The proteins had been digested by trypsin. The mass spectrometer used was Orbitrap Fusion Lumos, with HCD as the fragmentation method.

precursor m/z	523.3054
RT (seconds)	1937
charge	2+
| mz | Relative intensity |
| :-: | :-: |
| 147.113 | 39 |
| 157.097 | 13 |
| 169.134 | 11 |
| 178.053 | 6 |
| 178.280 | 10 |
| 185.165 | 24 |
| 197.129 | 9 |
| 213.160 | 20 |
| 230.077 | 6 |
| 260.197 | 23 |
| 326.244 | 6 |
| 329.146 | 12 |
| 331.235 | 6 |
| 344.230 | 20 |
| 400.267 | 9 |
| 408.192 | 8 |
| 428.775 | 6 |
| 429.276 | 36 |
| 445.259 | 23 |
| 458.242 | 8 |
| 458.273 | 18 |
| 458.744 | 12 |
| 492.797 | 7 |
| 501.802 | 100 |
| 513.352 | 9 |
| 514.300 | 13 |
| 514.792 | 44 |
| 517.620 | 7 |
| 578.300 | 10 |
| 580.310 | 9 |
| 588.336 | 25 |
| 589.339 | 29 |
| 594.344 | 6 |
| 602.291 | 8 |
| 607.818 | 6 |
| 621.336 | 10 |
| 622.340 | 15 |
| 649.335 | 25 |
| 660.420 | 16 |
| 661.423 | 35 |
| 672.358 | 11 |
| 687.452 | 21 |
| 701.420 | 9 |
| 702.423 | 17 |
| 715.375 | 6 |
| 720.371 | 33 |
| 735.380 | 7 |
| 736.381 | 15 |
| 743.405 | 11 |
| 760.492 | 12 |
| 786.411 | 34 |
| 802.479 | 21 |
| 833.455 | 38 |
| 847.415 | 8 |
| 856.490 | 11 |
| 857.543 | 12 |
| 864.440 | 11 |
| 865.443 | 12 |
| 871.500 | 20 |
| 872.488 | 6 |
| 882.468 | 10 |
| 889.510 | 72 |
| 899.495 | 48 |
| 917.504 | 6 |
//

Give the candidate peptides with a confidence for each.
- [+43.0058]-LSDSRIALK [high, 90%]

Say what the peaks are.
y8 = 889.510; b8 = 899.495; precursor-NH3²⁺ = 514.792; y1 = 147.113; b7 = 786.411; y2 = 260.197; y8²⁺ = 445.259; y6 = 687.452; y7 = 802.479; y6²⁺ = 344.230; y8-H2O = 871.500; precursor-H2O²⁺ = 514.300; b1 = 157.097; b8-NH3 = 882.468; b5 = 602.291; b6 = 715.375; y8-NH3 = 872.488; y3 = 331.235

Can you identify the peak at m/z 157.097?
m/z 157.097 is labelled b1, which refers to the first residue (L), charge 1+.

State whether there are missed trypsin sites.
1, after R5.

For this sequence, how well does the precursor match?
Theory gives m/z 523.3037; the error is then +3.3 ppm.

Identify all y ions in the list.
y1, y2, y3, y6, y7 and y8.